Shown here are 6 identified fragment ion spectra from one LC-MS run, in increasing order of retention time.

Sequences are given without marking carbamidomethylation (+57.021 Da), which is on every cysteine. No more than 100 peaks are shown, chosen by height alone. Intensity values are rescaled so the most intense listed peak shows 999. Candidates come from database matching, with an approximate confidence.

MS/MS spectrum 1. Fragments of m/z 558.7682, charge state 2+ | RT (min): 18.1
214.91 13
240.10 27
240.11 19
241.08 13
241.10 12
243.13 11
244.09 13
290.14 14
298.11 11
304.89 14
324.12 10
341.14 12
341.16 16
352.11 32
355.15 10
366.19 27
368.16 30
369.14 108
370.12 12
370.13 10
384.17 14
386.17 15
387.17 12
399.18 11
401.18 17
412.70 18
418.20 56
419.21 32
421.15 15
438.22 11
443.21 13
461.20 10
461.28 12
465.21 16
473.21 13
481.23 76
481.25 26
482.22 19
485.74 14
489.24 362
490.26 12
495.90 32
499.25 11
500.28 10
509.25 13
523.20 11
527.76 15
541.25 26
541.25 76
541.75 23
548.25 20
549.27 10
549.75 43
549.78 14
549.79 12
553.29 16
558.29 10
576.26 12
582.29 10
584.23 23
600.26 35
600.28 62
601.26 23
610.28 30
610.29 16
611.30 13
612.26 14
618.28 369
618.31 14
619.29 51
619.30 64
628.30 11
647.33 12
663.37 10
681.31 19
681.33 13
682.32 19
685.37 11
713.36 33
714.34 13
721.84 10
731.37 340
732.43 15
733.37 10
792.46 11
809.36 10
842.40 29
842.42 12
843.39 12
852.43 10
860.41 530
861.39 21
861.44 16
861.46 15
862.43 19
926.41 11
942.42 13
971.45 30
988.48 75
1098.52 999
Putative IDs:
  QQELEAQDR (secure)
Peak labels:
| m/z | ion |
|---|---|
| 290.14 | y2 |
| 418.20 | y3 |
| 489.24 | y4 |
| 618.28 | y5 |
| 731.37 | y6 |
| 366.19 | y6++ |
| 860.41 | y7 |
| 988.48 | y8 |
| 386.17 | b3 |
| 499.25 | b4 |
| 628.30 | b5 |
| 942.42 | b8 |
| 401.18 | y3-NH3 |
| 600.28 | y5-H2O |
| 713.36 | y6-H2O |
| 714.34 | y6-NH3 |
| 842.40 | y7-H2O |
| 843.39 | y7-NH3 |
| 971.45 | y8-NH3 |
| 485.74 | y8-H2O++ |
| 240.10 | b2-NH3 |
| 368.16 | b3-H2O |
| 369.14 | b3-NH3 |
| 482.22 | b4-NH3 |
| 610.29 | b5-H2O |
| 681.33 | b6-H2O |
| 682.32 | b6-NH3 |
| 419.21 | y3 isotope |
| 619.29 | y5 isotope |

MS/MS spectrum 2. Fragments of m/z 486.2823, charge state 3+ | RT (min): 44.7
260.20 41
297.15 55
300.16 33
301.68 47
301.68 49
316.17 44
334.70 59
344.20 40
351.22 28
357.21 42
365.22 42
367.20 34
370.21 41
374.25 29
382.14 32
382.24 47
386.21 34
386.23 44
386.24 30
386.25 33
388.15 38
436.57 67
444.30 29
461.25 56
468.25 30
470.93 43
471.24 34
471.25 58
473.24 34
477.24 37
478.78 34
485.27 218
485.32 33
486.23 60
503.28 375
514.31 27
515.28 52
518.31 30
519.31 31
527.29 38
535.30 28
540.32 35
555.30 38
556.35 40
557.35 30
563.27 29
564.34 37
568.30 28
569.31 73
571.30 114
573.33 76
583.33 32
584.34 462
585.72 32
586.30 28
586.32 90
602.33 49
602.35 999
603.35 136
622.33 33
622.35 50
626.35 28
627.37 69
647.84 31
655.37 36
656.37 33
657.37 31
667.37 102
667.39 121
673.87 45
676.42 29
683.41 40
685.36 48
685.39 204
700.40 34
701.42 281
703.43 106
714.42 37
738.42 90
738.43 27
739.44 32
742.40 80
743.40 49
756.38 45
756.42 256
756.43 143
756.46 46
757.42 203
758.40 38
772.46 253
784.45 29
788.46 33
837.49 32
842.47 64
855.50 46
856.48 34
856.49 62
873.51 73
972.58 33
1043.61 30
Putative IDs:
  GIDKAVTAVVENLK (secure)
Peak labels:
| m/z | ion |
|---|---|
| 260.20 | y2 |
| 374.25 | y3 |
| 503.28 | y4 |
| 602.35 | y5 |
| 301.68 | y5++ |
| 701.42 | y6 |
| 351.22 | y6++ |
| 772.46 | y7 |
| 873.51 | y8 |
| 972.58 | y9 |
| 1043.61 | y10 |
| 700.40 | y13++ |
| 584.34 | b6 |
| 685.39 | b7 |
| 756.43 | b8 |
| 855.50 | b9 |
| 357.21 | y3-NH3 |
| 485.27 | y4-H2O |
| 683.41 | y6-H2O |
| 856.48 | y8-NH3 |
| 468.25 | b5-NH3 |
| 667.37 | b7-H2O |
| 738.42 | b8-H2O |
| 370.21 | b8-NH3++ |
| 837.49 | b9-H2O |
| 556.35 | a6 |
| 557.35 | a6 isotope |

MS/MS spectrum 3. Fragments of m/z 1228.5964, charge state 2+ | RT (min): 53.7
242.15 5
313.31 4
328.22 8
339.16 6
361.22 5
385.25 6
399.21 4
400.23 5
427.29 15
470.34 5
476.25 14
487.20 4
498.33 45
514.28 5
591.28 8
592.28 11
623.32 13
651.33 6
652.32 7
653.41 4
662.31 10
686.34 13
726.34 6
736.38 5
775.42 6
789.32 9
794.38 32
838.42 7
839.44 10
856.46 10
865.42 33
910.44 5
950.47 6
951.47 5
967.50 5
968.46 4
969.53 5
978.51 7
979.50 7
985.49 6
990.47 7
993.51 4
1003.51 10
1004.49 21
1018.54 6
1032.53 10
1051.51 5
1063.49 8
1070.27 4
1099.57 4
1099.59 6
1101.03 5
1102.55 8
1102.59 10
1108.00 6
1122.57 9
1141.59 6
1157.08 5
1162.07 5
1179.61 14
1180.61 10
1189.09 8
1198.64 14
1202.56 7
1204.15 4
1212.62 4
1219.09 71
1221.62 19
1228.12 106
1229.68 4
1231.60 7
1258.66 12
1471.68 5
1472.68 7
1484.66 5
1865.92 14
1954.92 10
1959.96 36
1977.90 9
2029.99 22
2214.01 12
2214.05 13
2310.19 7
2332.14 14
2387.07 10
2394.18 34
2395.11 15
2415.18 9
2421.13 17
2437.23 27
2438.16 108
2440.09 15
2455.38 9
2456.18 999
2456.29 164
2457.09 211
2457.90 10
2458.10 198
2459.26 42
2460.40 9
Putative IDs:
  QLGGSATAGLESSMSTLAGNFDSVR (probable)
Peak labels:
| m/z | ion |
|---|---|
| 361.22 | y3 |
| 476.25 | y4 |
| 623.32 | y5 |
| 794.38 | y7 |
| 865.42 | y8 |
| 978.51 | y9 |
| 1471.68 | y14 |
| 242.15 | b2 |
| 686.34 | b8 |
| 856.46 | b10 |
| 985.49 | b11 |
| 339.16 | b4-NH3 |
| 726.34 | b9-NH3 |
| 839.44 | b10-NH3 |
| 967.50 | b11-H2O |
| 968.46 | b11-NH3 |
| 2456.18 | precursor |
| 979.50 | y9 isotope |
| 1472.68 | y14 isotope |

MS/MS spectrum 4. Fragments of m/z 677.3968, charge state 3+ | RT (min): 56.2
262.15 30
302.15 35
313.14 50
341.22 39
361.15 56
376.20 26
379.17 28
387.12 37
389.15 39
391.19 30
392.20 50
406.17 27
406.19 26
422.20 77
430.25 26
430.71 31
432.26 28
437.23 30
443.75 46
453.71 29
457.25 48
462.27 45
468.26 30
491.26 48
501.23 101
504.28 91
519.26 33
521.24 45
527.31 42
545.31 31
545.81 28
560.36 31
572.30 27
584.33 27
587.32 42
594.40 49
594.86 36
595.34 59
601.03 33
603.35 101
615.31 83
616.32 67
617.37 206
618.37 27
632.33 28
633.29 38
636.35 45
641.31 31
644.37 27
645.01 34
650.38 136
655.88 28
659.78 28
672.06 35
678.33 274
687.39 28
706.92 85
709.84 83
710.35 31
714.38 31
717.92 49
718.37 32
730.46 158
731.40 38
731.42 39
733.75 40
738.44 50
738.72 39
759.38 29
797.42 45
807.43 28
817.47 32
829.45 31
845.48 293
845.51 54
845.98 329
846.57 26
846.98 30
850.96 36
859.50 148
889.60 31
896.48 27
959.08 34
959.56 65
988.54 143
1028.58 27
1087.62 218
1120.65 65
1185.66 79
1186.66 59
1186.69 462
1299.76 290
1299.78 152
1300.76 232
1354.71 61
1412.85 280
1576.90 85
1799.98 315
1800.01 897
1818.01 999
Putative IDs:
  LVQGGYIIVVEEIGKGISR (secure)
Peak labels:
| m/z | ion |
|---|---|
| 262.15 | y2 |
| 432.26 | y4 |
| 560.36 | y5 |
| 617.37 | y6 |
| 730.46 | y7 |
| 859.50 | y8 |
| 430.25 | y8++ |
| 988.54 | y9 |
| 1087.62 | y10 |
| 1186.69 | y11 |
| 1299.76 | y12 |
| 650.38 | y12++ |
| 1412.85 | y13 |
| 706.92 | y13++ |
| 845.48 | y16++ |
| 1818.01 | y17 |
| 341.22 | b3 |
| 731.40 | b7 |
| 1800.01 | y17-H2O |
| 714.38 | b7-NH3 |
| 845.98 | y16++ isotope |
| 1300.76 | y12 isotope |

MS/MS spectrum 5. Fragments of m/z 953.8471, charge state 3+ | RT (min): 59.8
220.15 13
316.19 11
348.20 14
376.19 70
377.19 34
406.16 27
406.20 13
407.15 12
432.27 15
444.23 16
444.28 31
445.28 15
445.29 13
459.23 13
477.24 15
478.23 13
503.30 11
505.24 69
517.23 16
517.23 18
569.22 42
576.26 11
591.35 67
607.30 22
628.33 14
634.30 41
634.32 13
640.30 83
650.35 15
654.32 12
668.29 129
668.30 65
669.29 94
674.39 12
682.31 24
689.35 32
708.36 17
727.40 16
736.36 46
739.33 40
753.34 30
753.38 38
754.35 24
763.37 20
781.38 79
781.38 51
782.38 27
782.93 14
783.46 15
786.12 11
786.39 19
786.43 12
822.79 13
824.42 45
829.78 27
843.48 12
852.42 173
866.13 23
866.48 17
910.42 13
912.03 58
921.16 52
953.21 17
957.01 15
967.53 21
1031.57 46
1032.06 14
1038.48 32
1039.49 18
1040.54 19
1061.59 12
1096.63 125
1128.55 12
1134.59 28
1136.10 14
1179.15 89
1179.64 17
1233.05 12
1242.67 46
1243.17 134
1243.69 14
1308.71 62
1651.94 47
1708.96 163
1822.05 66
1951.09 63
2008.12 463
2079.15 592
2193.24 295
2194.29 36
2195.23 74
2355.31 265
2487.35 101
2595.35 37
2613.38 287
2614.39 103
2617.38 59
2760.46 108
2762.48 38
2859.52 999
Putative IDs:
  VFEEYLAGELGSLVYKDNKIFPSIK (secure)
Peak labels:
| m/z | ion |
|---|---|
| 444.28 | y4 |
| 591.35 | y5 |
| 1061.59 | y9 |
| 1651.94 | y14 |
| 1708.96 | y15 |
| 1822.05 | y16 |
| 1951.09 | y17 |
| 2008.12 | y18 |
| 2079.15 | y19 |
| 1096.63 | y20++ |
| 2355.31 | y21 |
| 1242.67 | y22++ |
| 2613.38 | y23 |
| 2760.46 | y24 |
| 376.19 | b3 |
| 668.30 | b5 |
| 781.38 | b6 |
| 852.42 | b7 |
| 1038.48 | b9 |
| 967.53 | y17-NH3++ |
| 1031.57 | y19-NH3++ |
| 2595.35 | y23-H2O |
| 763.37 | b6-H2O |
| 348.20 | a3 |
| 640.30 | a5 |
| 753.38 | a6 |
| 824.42 | a7 |
| 2859.52 | precursor |
| 406.16 | int. FEE |
| 406.20 | int. EYL |
| 477.24 | int. EYLA |
| 503.30 | int. NKIF |
| 569.22 | int. FEEY |
| 377.19 | b3 isotope |
| 445.29 | y4 isotope |
| 782.38 | b6 isotope |
| 1039.49 | b9 isotope |
| 1243.17 | y22++ isotope |
| 2614.39 | y23 isotope |

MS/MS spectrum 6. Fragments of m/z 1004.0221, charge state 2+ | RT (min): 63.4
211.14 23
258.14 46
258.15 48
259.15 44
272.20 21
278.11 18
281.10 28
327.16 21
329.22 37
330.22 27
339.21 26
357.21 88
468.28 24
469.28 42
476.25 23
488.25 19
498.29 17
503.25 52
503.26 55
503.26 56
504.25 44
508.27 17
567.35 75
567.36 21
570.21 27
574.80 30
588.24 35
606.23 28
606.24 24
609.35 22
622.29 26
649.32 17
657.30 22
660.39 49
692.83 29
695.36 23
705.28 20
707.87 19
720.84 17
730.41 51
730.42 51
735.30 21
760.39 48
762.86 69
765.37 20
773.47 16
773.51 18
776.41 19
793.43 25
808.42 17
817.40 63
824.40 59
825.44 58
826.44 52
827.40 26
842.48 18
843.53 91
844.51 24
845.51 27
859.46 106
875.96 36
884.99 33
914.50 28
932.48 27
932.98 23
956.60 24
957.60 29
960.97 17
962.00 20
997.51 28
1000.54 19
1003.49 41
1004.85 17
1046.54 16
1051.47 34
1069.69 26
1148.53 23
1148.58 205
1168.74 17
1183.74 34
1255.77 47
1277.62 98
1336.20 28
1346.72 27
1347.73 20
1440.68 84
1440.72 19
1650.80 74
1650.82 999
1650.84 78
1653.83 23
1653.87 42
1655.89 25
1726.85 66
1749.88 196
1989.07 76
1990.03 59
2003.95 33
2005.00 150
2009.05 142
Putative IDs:
  SGIVPIYEPNLEEMFLR (probable)
Peak labels:
| m/z | ion |
|---|---|
| 695.36 | y5 |
| 824.40 | y6 |
| 1148.58 | y9 |
| 574.80 | y9++ |
| 1277.62 | y10 |
| 1440.68 | y11 |
| 720.84 | y11++ |
| 1650.82 | y13 |
| 1749.88 | y14 |
| 258.14 | b3 |
| 357.21 | b4 |
| 567.35 | b6 |
| 730.41 | b7 |
| 859.46 | b8 |
| 817.40 | y13-NH3++ |
| 211.14 | int. PI |
| 503.25 | int. PIYE |
Probable co-eluting peptide: SDSNTTFANLIALQALTVK (2+), giving y8 843.53, b10 1051.47, y10 1069.69, y11 1183.74

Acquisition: The sample material stems from Chryseobacterium nematophagum. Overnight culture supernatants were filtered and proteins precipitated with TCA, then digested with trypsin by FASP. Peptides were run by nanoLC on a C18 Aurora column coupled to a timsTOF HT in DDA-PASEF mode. Recorded for this sample: material: culture supernatant (secreted proteins); genotype: wild type; time: overnight culture; extract: TCA precipitation. Enzyme used for proteolysis: trypsin. Note that the instrument was timsTOF HT.